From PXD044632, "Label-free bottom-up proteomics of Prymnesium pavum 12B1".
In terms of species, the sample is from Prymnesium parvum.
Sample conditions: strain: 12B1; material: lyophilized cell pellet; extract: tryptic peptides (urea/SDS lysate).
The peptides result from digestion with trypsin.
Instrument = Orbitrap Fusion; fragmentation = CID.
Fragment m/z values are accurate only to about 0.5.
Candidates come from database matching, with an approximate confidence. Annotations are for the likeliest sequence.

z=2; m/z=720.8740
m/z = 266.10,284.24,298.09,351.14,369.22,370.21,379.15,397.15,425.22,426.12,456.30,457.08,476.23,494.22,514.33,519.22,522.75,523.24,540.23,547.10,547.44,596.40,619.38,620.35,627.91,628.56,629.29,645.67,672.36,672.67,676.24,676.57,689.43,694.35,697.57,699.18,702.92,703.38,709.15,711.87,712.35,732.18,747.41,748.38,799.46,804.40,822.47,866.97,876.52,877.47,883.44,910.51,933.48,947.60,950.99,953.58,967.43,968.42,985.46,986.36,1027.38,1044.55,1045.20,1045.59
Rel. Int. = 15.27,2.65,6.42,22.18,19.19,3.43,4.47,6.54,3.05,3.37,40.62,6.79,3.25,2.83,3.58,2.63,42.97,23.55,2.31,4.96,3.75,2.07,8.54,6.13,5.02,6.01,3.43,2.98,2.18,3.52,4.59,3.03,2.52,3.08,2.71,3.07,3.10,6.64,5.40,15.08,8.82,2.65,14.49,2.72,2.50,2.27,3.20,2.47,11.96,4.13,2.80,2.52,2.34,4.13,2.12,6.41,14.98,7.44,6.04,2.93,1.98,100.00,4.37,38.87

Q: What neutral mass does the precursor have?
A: Using (m/z − 1.00728) × 2, the mass is 1439.733 Da.

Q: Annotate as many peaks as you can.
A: y4 at 456.30; y5 at 619.38; y6 at 747.41; y7 at 876.52; y9 at 1044.55; y9^2 at 522.75; b3 at 284.24; b4 at 397.15; b5 at 494.22; b7 at 694.35; b8 at 822.47; b9 at 985.46; y9-NH3 at 1027.38; b3-H2O at 266.10; b4-H2O at 379.15; b5-H2O at 476.23; b7-H2O at 676.24; b8-H2O at 804.40; b9-H2O at 967.43; a4 at 369.22; parent-H2O^2 at 711.87; y6 M+1 at 748.38; y7 M+1 at 877.47; b9 M+1 at 986.36

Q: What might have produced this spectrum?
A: EGPLPAEQYPALR [0.99]

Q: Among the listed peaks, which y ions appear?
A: y4, y5, y6, y7 and y9.